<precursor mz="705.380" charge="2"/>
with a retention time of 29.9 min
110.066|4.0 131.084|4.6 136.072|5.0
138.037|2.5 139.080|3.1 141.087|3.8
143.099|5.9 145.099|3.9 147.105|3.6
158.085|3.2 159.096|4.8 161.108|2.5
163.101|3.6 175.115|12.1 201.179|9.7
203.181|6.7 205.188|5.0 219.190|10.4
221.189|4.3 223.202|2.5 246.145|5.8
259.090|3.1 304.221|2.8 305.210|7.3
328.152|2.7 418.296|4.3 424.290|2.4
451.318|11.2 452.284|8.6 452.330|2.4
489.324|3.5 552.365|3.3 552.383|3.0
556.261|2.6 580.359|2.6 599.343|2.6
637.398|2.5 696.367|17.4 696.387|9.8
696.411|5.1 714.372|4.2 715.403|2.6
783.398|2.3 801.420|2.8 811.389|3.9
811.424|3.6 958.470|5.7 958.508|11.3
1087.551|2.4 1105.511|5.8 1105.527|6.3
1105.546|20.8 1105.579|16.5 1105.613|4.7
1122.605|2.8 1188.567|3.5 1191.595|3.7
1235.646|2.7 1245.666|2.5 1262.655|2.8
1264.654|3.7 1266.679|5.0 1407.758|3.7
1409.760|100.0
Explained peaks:
  696.367 y6+
  811.389 y7+ +D
  958.470 y8+ +F
  452.284 b1+ +[iTRAQ8plex]-F
  599.343 b2+ +F
  714.372 b3+ +D
  801.420 b4+ +S
  1235.646 b8+
  783.398 b4-H2O+
  424.290 a1+
Proposed sequence: [iTRAQ8plex]-FFDSYSAIR
Certainty: fairly high
Not ruled out: none found
Modifications: an iTRAQ 8-plex tag on the N-terminus
Elemental formula: C59[13C]7H96N15[15N]O18
Theoretical neutral mass: 1408.7294 Da
Share of listed intensity explained: 12%
Bond coverage: 5 of 8
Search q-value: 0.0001
Observed mass: 1408.745 Da
Residues whose order the peaks leave open: Y5-I8

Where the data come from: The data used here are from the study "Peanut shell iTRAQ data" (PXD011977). Sample from Arachis hypogaea. Conditions of this sample: run type: fraction series; material: shell; extract: high-pH reversed-phase peptide fraction; itraq channels: mixed treatment conditions. Proteins were cut into peptides with trypsin. Acquired on TripleTOF 5600.